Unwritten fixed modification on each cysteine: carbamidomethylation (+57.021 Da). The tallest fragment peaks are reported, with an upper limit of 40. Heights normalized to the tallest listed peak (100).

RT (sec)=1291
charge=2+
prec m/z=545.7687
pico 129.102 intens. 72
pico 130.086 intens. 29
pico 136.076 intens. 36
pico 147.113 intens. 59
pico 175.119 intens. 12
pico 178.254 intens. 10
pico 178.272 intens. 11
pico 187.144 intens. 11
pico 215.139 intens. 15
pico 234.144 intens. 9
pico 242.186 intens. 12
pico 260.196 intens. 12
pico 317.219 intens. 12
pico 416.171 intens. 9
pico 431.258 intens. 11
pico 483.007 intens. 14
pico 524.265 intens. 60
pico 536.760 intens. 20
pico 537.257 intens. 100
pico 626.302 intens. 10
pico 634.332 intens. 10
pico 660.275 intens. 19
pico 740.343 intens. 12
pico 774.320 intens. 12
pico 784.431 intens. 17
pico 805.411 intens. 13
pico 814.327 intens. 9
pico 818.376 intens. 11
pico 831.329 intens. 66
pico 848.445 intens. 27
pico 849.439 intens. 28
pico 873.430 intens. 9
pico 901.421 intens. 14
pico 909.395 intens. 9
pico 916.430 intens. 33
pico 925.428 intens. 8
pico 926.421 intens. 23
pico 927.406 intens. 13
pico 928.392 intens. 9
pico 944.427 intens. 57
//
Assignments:
147.113 y1
260.196 y2
317.219 y3
431.258 y4
660.275 b5
774.320 b6
831.329 b7
416.171 b7(2+)
944.427 b8
129.102 y1-18
130.086 y1-17
242.186 y2-18
814.327 b7-17
926.421 b8-18
927.406 b8-17
916.430 a8
536.760 precursor-18(2+)
537.257 precursor-17(2+)
What it could be:
#1 [+43.0058]-AMREENGLK	80%
#2 another sequence or form	20%
Observed mass: 1089.523 Da

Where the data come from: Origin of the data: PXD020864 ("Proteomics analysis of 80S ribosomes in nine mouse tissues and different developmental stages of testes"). The sample material stems from Mus musculus. 80S monosomes isolated; proteins extracted in urea buffer, trypsin digested, desalted on tC18 Sep-Pak; nanoLC (Easy-nLC 1200, PepMap C18 trap and 25 cm analytical column) coupled to Orbitrap Fusion Lumos. The sample: material: liver; time: adult; extract: 80S ribosome (monosome) proteins. enzyme=trypsin. Tandem mass spectra were obtained on Orbitrap Fusion Lumos by means of HCD fragmentation.